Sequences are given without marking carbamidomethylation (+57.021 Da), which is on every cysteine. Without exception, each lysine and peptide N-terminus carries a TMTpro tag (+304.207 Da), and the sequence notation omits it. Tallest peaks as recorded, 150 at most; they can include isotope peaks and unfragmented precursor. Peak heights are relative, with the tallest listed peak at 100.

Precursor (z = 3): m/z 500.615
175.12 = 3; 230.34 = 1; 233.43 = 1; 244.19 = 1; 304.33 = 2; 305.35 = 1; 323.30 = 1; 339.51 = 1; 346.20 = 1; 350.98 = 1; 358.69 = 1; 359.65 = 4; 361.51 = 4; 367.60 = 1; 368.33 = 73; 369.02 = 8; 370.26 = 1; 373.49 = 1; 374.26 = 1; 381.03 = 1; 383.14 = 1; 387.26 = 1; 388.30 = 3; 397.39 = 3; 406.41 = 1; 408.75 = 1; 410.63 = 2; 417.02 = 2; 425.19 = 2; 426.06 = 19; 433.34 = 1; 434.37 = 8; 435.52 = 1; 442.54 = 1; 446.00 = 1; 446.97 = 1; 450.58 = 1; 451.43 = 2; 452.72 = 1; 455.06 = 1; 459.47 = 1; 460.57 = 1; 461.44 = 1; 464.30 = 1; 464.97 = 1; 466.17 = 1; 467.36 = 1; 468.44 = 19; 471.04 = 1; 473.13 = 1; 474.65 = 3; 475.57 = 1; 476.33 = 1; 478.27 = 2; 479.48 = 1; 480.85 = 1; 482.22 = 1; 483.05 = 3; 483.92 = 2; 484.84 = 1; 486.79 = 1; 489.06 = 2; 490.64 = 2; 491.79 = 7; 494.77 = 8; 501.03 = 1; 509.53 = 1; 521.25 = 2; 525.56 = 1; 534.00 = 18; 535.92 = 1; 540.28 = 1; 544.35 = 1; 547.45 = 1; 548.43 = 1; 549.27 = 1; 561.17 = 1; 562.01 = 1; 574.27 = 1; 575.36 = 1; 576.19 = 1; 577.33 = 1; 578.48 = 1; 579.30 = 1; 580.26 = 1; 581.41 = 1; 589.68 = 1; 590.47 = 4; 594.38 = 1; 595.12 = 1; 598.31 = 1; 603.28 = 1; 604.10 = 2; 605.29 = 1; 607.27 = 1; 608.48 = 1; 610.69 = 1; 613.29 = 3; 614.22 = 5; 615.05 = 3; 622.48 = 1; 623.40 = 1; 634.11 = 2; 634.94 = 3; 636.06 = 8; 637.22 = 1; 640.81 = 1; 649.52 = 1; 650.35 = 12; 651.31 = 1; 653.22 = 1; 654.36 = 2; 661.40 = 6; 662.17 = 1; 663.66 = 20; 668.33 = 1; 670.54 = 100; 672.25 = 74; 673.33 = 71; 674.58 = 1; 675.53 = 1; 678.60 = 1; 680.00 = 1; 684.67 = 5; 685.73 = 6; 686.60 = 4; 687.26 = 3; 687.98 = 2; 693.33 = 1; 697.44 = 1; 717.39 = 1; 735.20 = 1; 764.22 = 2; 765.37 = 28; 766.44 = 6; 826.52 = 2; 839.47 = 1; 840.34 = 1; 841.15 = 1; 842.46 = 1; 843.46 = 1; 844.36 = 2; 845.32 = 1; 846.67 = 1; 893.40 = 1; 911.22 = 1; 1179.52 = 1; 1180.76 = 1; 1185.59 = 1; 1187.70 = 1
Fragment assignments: 175.12: y(1), 304.33: y(2)++, 368.33: y(3)++, 426.06: y(4)++, 490.64: y(5)++, 534.00: y(6)++, 434.37: b(1), 650.35: b(3), 765.37: b(4), 663.66: b(6)++, 590.47: y(2)-NH3, 494.77: p-H2O+++, 435.52: b(1) isotope, 651.31: b(3) isotope, 766.44: b(4) isotope
Possible sequences: {"ESEDQKR": 0.99}
Formula: C50[13C]14H108N14[15N]4O22
Calculated mass: 1498.8237 Da
Share of listed intensity explained: 32%
Backbone bonds with an ion: 6 of 6

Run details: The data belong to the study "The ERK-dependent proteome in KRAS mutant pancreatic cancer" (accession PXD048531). Sample organism: Homo sapiens. The sample: material: cultured cells; health: pancreatic ductal adenocarcinoma (KRAS mutant); extract: total peptides (global proteome); multiplexed conditions: SCH772984 1 uM vs vehicle (DMSO), 1 h and 24 h; fraction: 8. Peptides were generated by digestion with trypsin. The peptide ions were fragmented by CID; the mass spectrometer was Orbitrap Fusion Lumos. The fragment scans are low resolution (about ±0.5 m/z).